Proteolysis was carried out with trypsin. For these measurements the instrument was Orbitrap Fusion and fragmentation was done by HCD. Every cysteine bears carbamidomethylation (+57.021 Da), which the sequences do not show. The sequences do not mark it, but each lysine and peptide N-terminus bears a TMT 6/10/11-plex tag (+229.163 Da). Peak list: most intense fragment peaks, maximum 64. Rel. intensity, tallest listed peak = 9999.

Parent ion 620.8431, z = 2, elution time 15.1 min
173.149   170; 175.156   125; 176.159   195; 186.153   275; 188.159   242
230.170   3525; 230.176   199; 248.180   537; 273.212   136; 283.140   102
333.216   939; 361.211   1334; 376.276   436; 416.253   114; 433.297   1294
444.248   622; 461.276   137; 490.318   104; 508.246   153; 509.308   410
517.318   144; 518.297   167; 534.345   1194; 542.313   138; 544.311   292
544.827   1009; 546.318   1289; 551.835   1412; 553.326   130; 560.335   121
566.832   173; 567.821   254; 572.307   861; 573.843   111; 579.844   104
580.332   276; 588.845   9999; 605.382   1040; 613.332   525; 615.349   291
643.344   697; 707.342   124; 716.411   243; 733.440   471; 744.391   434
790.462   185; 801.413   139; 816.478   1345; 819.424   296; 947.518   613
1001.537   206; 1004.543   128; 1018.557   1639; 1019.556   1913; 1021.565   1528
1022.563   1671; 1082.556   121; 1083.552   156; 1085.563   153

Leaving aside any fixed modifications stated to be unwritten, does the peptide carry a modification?
Yes, report oxidation on M2.

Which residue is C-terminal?
Lysine, K.

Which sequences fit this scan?
MM[+15.9949]QATGK
ID confidence: good

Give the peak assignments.
  376.276 y1
  433.297 y2
  534.345 y3
  605.382 y4
  733.440 y5
  361.211 b1
  508.246 b2
  707.342 b4
  517.318 y3-NH3
  716.411 y5-NH3
  816.478 y6-CH4SO
  444.248 b2-CH4SO
  572.307 b3-CH4SO
  643.344 b4-CH4SO
  744.391 b5-CH4SO
  801.413 b6-CH4SO
  333.216 a1
  588.845 precursor-CH4SO++
  230.170 tag ion